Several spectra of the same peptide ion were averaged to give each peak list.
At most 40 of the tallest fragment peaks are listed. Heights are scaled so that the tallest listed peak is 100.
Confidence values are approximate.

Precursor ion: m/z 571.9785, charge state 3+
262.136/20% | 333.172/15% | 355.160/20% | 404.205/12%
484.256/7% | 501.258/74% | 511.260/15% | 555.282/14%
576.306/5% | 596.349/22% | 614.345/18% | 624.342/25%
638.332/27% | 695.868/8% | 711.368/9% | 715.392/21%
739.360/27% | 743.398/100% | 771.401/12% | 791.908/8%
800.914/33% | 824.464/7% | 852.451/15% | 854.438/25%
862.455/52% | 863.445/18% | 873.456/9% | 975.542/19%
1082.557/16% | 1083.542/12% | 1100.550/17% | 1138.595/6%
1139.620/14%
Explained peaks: [(743.398, "y13(2+)"), (501.258, "y5"), (862.455, "y8"), (800.914, "y14(2+)"), (739.360, "b6"), (638.332, "y11(2+)"), (624.342, "internal-PLHYL"), (715.392, "y7"), (262.136, "y2"), (355.160, "internal-PAAD"), (975.542, "y9"), (614.345, "y6"), (863.445, "y8 iso1"), (1100.550, "b9"), (1082.557, "b9-H2O"), (333.172, "y3"), (852.451, "b7"), (511.260, "internal-PLHY"), (404.205, "y4"), (1083.542, "b9-H2O iso1"), (771.401, "internal-PLHYLF"), (711.368, "a6"), (791.908, "y14-H2O(2+)"), (824.464, "a7"), (1138.595, "y10"), (576.306, "b5")]
Peptide call: LDPLHYLFTLPAADK 99%
PTMs: none
Molecular formula: C82H124N18O22
Calculated mass: 1712.9138 Da
Share of listed intensity explained: 86%
Residues the ladder does not order: P3-L4, D14-K15

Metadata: The sample comes from Zea mays. Fragmentation | CID.